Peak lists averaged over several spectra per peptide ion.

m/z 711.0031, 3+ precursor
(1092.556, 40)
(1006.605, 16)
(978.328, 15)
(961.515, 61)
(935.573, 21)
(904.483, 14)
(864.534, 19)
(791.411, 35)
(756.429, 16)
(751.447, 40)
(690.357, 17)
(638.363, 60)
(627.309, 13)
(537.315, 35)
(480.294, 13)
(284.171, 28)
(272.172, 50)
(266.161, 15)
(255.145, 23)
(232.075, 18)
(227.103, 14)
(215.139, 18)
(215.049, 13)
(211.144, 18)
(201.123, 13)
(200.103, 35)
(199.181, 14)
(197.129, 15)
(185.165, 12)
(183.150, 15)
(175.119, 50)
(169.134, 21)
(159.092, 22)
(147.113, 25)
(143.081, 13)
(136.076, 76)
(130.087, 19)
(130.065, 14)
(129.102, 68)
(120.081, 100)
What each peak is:
| m/z | ion |
|---|---|
| 147.113 | y1 +K |
| 284.171 | y2 +H |
| 480.294 | y4 +PV |
| 537.315 | y5 +G |
| 638.363 | y6 +T |
| 751.447 | y7 +I |
| 864.534 | y8 +L |
| 935.573 | y9 +A |
| 1006.605 | y10 +A |
| 232.075 | b2 +AC[Carbamidomethyl] |
| 978.328 | b9 |
| 129.102 | y1-H2O |
| 130.087 | y1-NH3 |
| 266.161 | y2-H2O |
| 120.081 | imm F |
Candidate sequences:
1) AC[Carbamidomethyl]DGC[Carbamidomethyl]LN[Deamidated]GEFAALITGPVHK (0.99)
Molecular formula: C91H143N25O30S2
Explained intensity: 44%
Cleavages seen: 11 of 19
Residues the ladder does not order: A1-C2, D3-E9, P17-V18

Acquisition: organism=Escherichia coli. Fragmentation | HCD.